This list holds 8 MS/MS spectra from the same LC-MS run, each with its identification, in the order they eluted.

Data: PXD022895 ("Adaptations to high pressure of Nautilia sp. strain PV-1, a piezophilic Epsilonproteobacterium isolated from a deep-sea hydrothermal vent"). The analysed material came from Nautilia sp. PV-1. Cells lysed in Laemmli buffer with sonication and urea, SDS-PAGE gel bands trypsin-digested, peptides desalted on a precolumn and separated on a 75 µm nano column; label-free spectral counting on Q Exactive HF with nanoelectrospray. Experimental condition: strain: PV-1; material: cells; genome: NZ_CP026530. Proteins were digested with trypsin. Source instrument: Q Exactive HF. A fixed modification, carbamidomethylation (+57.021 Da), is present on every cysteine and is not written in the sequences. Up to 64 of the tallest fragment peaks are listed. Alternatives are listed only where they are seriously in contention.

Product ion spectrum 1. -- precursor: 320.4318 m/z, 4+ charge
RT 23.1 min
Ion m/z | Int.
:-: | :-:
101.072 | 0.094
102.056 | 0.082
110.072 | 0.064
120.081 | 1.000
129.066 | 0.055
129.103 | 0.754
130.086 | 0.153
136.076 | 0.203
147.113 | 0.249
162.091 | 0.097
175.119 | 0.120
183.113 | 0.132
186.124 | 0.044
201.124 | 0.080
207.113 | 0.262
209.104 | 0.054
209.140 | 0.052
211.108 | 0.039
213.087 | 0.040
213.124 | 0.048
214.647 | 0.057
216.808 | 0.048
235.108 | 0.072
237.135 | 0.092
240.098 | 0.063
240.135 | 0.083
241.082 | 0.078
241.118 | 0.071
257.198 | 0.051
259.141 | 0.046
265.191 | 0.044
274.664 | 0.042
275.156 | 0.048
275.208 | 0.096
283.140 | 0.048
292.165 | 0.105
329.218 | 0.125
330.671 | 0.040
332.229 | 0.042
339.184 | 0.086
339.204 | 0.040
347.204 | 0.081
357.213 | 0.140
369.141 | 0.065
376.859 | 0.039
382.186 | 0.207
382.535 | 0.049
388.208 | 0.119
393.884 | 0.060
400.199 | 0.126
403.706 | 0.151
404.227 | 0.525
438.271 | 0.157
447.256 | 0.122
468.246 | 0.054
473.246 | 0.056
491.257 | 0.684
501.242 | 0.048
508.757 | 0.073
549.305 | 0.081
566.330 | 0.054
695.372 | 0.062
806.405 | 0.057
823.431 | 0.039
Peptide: VKEVQEQYKK
Probability: 0.99
Protein: DNA-directed RNA polymerase subunit beta' (rpoC, B9L7J7)
Explained peaks: 129.103 y(1)-H2O, 147.113 y(1), 136.076 immonium Y, 438.271 y(3), 130.086 y(1)-NH3, 403.706 y(6)-NH3++, 357.213 b(3), 329.218 a(3), 275.208 y(2), 101.072 immonium Q, 339.184 y(5)-H2O++, 102.056 immonium E, 549.305 y(4)-NH3, 695.372 y(5), 393.884 y(9)+++, 806.405 y(6)-NH3, 566.330 y(4), 257.198 y(2)-H2O, 275.156 y(4)-NH3++, 339.204 b(3)-H2O, 823.431 y(6)

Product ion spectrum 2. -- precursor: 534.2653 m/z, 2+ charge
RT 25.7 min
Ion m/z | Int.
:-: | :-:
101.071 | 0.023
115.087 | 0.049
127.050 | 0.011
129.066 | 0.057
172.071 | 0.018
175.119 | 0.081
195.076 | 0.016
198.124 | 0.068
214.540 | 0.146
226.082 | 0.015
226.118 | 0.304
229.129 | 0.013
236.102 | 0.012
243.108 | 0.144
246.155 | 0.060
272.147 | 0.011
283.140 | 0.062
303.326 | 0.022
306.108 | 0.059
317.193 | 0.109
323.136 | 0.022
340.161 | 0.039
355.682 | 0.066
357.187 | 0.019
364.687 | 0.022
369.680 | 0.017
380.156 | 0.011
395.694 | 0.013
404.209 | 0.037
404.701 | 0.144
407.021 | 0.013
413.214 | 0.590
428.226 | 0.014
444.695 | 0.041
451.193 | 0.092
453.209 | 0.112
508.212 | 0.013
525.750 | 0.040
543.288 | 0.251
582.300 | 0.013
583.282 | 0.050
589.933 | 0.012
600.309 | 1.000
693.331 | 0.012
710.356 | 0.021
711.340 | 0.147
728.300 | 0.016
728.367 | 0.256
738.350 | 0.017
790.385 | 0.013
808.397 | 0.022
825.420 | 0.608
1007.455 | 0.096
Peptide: AGNPQGPEAAR
Probability: 0.99
Protein: Cytochrome c-552/4 domain-containing protein (NAMH_1280, B9L5N5)
Explained peaks: 600.309 y(6), 825.420 y(8), 413.214 y(8)++, 226.118 internal PQ, 728.367 y(7), 543.288 y(5), 711.340 y(7)-NH3, 404.701 y(8)-NH3++, 243.108 b(3), 317.193 y(3), 451.193 b(5)-NH3, 175.119 y(1), 198.124 internal PQ-CO, 355.682 y(7)-H2O++, 283.140 internal PQG, 246.155 y(2), 129.066 b(2), 583.282 y(6)-NH3, 525.750 precursor-NH3++, 340.161 b(4), 404.209 y(8)-H2O++, 101.071 a(2), 808.397 y(8)-NH3, 323.136 b(4)-NH3, 364.687 y(7)++, 710.356 y(7)-H2O, 172.071 internal GN, 226.082 b(3)-NH3, 428.226 y(4)-H2O, 582.300 y(6)-H2O, 229.129 y(2)-NH3, 508.212 b(6)-NH3, 272.147 y(5)++

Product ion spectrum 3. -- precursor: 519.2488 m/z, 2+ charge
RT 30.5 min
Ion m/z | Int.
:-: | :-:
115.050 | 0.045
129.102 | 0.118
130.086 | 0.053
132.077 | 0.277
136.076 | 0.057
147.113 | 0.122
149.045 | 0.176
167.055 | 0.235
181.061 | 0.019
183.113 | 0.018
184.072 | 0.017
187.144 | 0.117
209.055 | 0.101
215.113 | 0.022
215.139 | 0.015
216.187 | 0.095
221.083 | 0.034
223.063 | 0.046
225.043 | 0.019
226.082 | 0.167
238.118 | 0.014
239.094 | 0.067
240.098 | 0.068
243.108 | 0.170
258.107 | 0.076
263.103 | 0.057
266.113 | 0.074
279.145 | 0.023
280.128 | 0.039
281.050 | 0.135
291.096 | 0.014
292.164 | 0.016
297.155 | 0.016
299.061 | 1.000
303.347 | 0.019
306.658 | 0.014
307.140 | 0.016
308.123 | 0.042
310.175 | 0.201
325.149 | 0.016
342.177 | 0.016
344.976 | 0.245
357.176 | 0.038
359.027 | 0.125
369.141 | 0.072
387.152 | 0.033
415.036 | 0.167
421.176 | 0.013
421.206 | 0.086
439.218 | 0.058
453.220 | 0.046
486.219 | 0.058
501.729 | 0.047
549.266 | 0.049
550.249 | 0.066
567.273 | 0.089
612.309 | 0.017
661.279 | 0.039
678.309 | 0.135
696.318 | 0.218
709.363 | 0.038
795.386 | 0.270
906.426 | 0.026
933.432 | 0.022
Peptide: NQVEQEYK
Probability: 0.99
Protein: Elongation factor G (fusA, B9L7K0)
Explained peaks: 795.386 y(6), 696.318 y(5), 310.175 y(2), 243.108 b(2), 226.082 b(2)-NH3, 678.309 y(5)-H2O, 147.113 y(1), 129.102 y(1)-H2O, 567.273 y(4), 421.206 y(3)-H2O, 369.141 internal EQE-H2O, 550.249 y(4)-NH3, 439.218 y(3), 486.219 internal VEQE, 136.076 immonium Y, 130.086 y(1)-NH3, 549.266 y(4)-H2O, 453.220 y(7)-H2O++, 357.176 internal QVE, 387.152 internal EQE, 906.426 y(7)-NH3, 215.113 a(2), 342.177 b(3), 292.164 y(2)-H2O, 325.149 b(3)-NH3

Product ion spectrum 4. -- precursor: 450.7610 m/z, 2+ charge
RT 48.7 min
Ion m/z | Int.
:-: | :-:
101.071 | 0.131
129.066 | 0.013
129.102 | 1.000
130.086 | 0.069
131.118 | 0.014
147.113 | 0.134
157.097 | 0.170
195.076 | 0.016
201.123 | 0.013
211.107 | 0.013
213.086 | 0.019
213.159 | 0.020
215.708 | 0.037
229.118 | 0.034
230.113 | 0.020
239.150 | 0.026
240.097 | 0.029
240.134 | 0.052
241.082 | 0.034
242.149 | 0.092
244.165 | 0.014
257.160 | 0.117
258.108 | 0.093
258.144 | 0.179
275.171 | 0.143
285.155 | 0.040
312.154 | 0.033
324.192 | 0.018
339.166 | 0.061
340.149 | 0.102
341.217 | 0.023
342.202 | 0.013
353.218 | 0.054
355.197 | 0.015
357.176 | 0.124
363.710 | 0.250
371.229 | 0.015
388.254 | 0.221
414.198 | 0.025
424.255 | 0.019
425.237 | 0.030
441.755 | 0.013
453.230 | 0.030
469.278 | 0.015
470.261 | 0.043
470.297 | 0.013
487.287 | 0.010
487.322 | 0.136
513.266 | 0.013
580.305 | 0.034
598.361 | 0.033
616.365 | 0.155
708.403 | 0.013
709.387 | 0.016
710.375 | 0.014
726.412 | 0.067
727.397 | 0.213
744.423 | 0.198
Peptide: GVQEVLQK
Probability: 0.99
Protein: ATP synthase subunit beta (atpD, B9L7Y7)
Explained peaks: 129.102 a(2), 363.710 y(6)-H2O++, 388.254 y(3), 727.397 y(6)-NH3, 744.423 y(6), 258.144 y(2)-NH3, 157.097 b(2), 616.365 y(5), 275.171 y(2), 487.322 y(4), 147.113 y(1), 101.071 immonium Q, 357.176 internal VQE, 257.160 a(3), 258.108 internal QE, 242.149 internal LQ, 130.086 y(1)-NH3, 726.412 y(6)-H2O, 339.166 internal VQE-H2O, 470.261 internal QEVL, 285.155 b(3), 229.118 internal EV, 240.097 internal QE-H2O, 414.198 b(4), 341.217 internal VLQ, 230.113 internal QE-CO, 213.159 internal VL, 324.192 internal EVL-H2O, 371.229 y(3)-NH3, 244.165 y(4)++, 470.297 y(4)-NH3, 513.266 b(5), 211.107 internal EV-H2O, 201.123 internal EV-CO, 342.202 internal EVL, 441.755 precursor-H2O++

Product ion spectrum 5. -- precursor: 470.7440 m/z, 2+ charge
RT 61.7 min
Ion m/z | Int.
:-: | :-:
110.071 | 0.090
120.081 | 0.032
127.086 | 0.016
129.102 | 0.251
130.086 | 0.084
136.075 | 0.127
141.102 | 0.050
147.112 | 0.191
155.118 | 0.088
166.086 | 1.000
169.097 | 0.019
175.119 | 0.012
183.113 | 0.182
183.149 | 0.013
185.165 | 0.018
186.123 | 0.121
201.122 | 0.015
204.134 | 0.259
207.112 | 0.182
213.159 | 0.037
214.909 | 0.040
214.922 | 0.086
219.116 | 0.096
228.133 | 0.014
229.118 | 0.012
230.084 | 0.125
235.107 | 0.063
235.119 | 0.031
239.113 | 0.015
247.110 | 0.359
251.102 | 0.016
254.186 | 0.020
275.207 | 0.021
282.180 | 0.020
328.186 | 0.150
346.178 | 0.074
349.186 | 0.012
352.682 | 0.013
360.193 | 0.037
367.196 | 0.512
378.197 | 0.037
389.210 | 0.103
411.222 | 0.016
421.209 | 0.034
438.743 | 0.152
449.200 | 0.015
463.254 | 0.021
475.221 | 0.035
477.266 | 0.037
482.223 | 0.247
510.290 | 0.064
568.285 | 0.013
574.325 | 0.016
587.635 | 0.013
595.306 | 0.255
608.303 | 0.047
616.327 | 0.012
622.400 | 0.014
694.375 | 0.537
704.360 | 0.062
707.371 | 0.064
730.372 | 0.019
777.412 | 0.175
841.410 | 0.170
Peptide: VM(+15.99)VLDYGK
Probability: 0.99
Protein: Abc transport system ATP-binding protein (NAMH_0209, B9L7M5)
Explained peaks: 694.375 y(6), 367.196 y(3), 247.110 b(2), 204.134 y(2), 595.306 y(5), 129.102 y(1)-H2O, 482.223 y(4), 147.112 y(1), 183.113 b(2)-CH4SO, 777.412 y(7)-CH4SO, 841.410 y(7), 438.743 precursor-CH4SO++, 328.186 internal VLD, 136.075 immonium Y, 186.123 y(2)-H2O, 389.210 y(7)-CH4SO++, 219.116 a(2), 130.086 y(1)-NH3, 346.178 b(3), 510.290 b(5)-CH4SO, 360.193 internal M(+15.99)VL, 213.159 internal VL, 475.221 internal M(+15.99)VLD, 421.209 y(7)++, 282.180 b(3)-CH4SO, 730.372 b(7)-CH4SO, 185.165 internal VL-CO, 201.122 internal LD-CO, 449.200 internal LDYG, 349.186 y(3)-H2O, 229.118 internal LD
Probable second peptide in the scan: SFVMVSSGK, 2+, precursor 471.24. Ions: 235.107 b(2), 378.197 y(4), 477.266 y(5), 608.303 y(6), 707.371 y(7)

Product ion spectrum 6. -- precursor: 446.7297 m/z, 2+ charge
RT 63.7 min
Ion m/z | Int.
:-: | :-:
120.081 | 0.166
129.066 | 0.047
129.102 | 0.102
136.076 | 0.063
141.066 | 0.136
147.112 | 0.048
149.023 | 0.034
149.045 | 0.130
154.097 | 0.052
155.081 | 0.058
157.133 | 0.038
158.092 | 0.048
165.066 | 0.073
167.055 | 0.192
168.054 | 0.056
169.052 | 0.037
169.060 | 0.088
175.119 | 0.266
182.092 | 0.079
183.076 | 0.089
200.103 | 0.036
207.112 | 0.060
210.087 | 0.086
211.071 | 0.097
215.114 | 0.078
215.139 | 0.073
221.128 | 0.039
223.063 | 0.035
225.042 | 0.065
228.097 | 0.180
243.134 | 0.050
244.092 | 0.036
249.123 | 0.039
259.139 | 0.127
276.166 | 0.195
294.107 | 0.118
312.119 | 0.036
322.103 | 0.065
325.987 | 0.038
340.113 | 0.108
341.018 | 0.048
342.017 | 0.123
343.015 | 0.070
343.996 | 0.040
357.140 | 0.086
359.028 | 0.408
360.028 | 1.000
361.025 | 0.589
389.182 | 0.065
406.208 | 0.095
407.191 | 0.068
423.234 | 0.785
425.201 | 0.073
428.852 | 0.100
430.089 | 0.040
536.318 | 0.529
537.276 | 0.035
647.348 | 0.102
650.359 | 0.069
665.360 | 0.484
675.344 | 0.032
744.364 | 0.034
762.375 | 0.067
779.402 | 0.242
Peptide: (+42.01)-ANELFTR
Probability: 0.99
Protein: ATP-citrate synthase (ATP-citrate (Pro-S-)-lyase) (NAMH_0714, B9L917)
Explained peaks: 423.234 y(3), 536.318 y(4), 665.360 y(5), 175.119 y(1), 779.402 y(6), 276.166 y(2), 228.097 b(2), 120.081 immonium F, 259.139 y(2)-NH3, 340.113 b(3)-NH3, 647.348 y(5)-H2O, 211.071 b(2)-NH3, 406.208 y(3)-NH3, 357.140 b(3), 210.087 b(2)-H2O, 215.139 internal EL-CO, 762.375 y(6)-NH3, 243.134 internal EL, 158.092 y(1)-NH3, 249.123 internal FT, 221.128 internal FT-CO, 244.092 internal NE, 200.103 a(2)

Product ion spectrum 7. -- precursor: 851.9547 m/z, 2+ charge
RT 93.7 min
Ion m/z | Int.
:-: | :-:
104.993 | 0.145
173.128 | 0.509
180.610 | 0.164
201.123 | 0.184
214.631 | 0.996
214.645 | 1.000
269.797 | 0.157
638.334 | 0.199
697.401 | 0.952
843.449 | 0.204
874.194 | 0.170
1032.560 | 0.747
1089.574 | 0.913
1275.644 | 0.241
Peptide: TVLNWGPTHPASGPIR
Probability: 0.90
Protein: NADH-ubiquinone oxidoreductase (NAMH_1421, B9L625)
Explained peaks: 697.401 y(7), 1089.574 y(11), 1032.560 y(10), 173.128 a(2), 843.449 precursor-NH3++, 638.334 y(12)++, 201.123 b(2)

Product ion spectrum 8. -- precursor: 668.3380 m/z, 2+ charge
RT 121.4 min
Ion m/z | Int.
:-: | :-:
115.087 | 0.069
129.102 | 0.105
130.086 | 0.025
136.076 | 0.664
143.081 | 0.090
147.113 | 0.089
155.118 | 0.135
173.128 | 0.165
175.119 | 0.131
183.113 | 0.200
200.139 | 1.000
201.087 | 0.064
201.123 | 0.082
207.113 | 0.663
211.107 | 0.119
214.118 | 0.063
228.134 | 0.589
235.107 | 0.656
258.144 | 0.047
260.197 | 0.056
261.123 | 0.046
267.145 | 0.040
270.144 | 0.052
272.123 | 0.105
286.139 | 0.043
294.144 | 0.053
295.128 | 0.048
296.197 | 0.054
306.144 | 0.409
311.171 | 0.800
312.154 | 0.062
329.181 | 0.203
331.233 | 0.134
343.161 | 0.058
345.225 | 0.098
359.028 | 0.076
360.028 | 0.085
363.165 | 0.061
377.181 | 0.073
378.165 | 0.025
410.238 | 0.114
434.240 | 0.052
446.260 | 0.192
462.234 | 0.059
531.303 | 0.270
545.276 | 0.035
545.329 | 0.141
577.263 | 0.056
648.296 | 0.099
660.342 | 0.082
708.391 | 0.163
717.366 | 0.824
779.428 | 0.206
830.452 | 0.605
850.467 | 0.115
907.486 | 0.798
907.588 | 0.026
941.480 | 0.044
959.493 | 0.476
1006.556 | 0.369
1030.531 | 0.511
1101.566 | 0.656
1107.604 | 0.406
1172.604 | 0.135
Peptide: YAAAELGEWGIR
Probability: 0.99
Protein: 7-alpha-hydroxysteroid dehydrogenase (NAMH_0962, B9L9Q6)
Explained peaks: 717.366 y(6), 136.076 immonium Y, 207.113 a(2), 235.107 b(2), 1101.566 y(10), 830.452 y(7), 1030.531 y(9), 959.493 y(8), 306.144 b(3), 531.303 y(4), 1172.604 y(11), 175.119 y(1), 272.123 internal AAE, 345.225 y(3), 143.081 internal AA, 660.342 y(5), 377.181 b(4), 115.087 internal AA-CO, 201.087 internal AE, 214.118 internal AAA, 343.161 internal AAAE, 941.480 y(8)-H2O